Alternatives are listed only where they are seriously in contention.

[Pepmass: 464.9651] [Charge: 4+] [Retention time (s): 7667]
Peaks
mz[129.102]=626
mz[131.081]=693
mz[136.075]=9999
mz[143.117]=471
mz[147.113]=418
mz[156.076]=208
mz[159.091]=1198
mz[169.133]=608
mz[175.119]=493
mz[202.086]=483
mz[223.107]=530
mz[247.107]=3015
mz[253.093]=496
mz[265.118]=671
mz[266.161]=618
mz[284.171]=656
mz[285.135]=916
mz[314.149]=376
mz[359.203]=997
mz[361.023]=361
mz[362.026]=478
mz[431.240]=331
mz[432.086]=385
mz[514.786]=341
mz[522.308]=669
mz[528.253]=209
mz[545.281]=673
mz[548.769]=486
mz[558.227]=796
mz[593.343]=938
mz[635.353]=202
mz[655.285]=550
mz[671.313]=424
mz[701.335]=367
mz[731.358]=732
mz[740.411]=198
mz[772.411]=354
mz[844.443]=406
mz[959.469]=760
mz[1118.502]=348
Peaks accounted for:
ion	m/z
y1-H2O	129.102
Y immonium	136.075
y1	147.113
W immonium	159.091
internal HD	253.093
a2	265.118
y2-H2O	266.161
y2	284.171
internal FH	285.135
y3	431.240
y4-NH3	528.253
y4	545.281
y8++	548.769
y11++	701.335
y5	731.358
y6	844.443
y7	959.469
Candidate sequences:
- EYYSAFHDIWNFHK | 99%
Molecular formula: C90H113N21O23 | Theoretical neutral mass: 1855.8318 Da | Matched intensity: 58% | Backbone bonds with an ion: 9 of 13 | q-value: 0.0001 | Order not fixed by the main ion series: E1-Y3, S4-F6

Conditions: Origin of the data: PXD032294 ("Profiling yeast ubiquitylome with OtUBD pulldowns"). Species: Saccharomyces cerevisiae. Conditions of this sample: material: whole cell lysate, affinity pulldown eluate; medium: YPD; time: mid-exponential phase. Protease for the digest: trypsin. Spectra from Q Exactive.